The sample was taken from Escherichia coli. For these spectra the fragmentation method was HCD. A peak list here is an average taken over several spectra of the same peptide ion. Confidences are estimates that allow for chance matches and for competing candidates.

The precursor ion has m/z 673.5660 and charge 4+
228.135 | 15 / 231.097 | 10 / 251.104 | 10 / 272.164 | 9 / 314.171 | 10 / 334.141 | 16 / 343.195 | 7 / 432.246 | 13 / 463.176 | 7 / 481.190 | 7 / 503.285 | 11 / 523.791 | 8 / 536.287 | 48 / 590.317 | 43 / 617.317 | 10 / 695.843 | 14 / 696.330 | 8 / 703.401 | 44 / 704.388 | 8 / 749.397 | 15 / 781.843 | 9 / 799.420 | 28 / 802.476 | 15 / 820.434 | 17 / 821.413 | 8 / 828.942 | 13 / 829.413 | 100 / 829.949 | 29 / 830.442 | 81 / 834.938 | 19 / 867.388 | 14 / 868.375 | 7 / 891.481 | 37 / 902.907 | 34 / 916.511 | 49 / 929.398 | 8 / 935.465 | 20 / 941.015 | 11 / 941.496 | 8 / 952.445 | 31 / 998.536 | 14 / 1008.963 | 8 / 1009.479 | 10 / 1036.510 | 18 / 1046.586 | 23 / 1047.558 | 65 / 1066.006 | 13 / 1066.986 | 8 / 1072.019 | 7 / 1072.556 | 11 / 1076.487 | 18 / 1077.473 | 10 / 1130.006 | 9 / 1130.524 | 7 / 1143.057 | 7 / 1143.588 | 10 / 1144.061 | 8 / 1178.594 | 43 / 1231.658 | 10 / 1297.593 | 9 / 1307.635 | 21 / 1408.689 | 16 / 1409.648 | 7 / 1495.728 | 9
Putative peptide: SVADAASM(ox)QRYSTEMMNVISAGLDK
ID confidence: 90%
Close rivals: nothing close
Modifications: oxidation on M8
Molecular formula: C110H183N31O41S3
Backbone bonds with an ion: 11 of 24
Residues the ladder does not order: S1-Y11, G22-K25
Labelled peaks:
228.135 | 15 "?" / 231.097 | 10 "?" / 251.104 | 10 "?" / 272.164 | 9 "int. ISA" / 314.171 | 10 "?" / 334.141 | 16 "?" / 343.195 | 7 "y7-H2O²⁺" / 432.246 | 13 "y4" / 463.176 | 7 "?" / 481.190 | 7 "int. YSTE" / 503.285 | 11 "y5" / 523.791 | 8 "?" / 536.287 | 48 "?" / 590.317 | 43 "y6" / 617.317 | 10 "?" / 695.843 | 14 "y13-H2O²⁺" / 696.330 | 8 "y13-NH3²⁺" / 703.401 | 44 "y7" / 704.388 | 8 "?" / 749.397 | 15 "?" / 781.843 | 9 "?" / 799.420 | 28 "?" / 802.476 | 15 "y8" / 820.434 | 17 "?" / 821.413 | 8 "?" / 828.942 | 13 "?" / 829.413 | 100 "?" / 829.949 | 29 "?" / 830.442 | 81 "?" / 834.938 | 19 "?" / 867.388 | 14 "?" / 868.375 | 7 "?" / 891.481 | 37 "?" / 902.907 | 34 "?" / 916.511 | 49 "y9" / 929.398 | 8 "?" / 935.465 | 20 "?" / 941.015 | 11 "?" / 941.496 | 8 "?" / 952.445 | 31 "?" / 998.536 | 14 "?" / 1008.963 | 8 "?" / 1009.479 | 10 "?" / 1036.510 | 18 "?" / 1046.586 | 23 "?" / 1047.558 | 65 "y10" / 1066.006 | 13 "?" / 1066.986 | 8 "?" / 1072.019 | 7 "?" / 1072.556 | 11 "?" / 1076.487 | 18 "?" / 1077.473 | 10 "?" / 1130.006 | 9 "?" / 1130.524 | 7 "b21²⁺" / 1143.057 | 7 "?" / 1143.588 | 10 "?" / 1144.061 | 8 "?" / 1178.594 | 43 "y11" / 1231.658 | 10 "?" / 1297.593 | 9 "?" / 1307.635 | 21 "y12" / 1408.689 | 16 "y13" / 1409.648 | 7 "?" / 1495.728 | 9 "y14"